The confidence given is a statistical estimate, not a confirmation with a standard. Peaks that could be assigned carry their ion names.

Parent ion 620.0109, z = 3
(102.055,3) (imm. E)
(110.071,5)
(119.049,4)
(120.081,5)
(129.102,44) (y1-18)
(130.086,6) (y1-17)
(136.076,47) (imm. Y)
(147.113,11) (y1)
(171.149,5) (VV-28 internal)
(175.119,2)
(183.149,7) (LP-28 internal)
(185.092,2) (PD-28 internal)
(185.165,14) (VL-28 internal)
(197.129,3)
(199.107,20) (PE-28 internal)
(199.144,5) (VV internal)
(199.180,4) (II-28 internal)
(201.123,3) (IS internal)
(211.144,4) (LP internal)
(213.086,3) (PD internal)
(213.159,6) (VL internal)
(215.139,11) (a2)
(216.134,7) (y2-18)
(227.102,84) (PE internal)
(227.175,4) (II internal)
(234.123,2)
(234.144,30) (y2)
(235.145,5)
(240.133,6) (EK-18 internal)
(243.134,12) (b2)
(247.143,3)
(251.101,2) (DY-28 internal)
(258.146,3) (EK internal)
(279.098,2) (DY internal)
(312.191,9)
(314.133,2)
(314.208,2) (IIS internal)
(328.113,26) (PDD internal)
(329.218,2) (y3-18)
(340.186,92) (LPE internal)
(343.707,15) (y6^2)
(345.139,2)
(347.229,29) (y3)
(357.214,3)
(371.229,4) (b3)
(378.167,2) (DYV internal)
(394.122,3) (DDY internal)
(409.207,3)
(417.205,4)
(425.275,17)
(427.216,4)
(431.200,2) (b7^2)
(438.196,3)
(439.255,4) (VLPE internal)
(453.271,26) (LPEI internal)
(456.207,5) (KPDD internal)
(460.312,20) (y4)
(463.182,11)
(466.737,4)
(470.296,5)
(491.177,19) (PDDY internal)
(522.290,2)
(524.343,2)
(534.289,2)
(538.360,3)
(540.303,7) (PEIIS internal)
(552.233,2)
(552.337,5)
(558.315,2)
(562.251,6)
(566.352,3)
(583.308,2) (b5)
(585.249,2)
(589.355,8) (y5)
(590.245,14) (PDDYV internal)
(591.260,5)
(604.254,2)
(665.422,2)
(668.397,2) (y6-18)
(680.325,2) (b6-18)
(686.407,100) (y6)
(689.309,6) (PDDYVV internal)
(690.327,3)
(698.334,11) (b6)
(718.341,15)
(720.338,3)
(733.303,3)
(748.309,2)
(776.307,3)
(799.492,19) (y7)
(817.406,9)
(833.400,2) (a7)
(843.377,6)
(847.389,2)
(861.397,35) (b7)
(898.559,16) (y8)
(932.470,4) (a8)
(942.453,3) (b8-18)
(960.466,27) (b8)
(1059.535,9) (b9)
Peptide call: LEKPDDYVVLPEIISK [99%]
Formula: C86H140N18O27 | Calculated monoisotopic mass: 1857.0135 Da | Precursor mass error: -1.4 ppm | Species: Bordetella bronchiseptica

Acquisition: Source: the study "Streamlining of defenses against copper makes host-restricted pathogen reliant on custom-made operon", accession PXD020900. The sample under study is from Bordetella bronchiseptica. Sample conditions: material: cells; medium: Stainer-Scholte medium. Protease used: trypsin. Measurements were performed with Q Exactive as the instrument.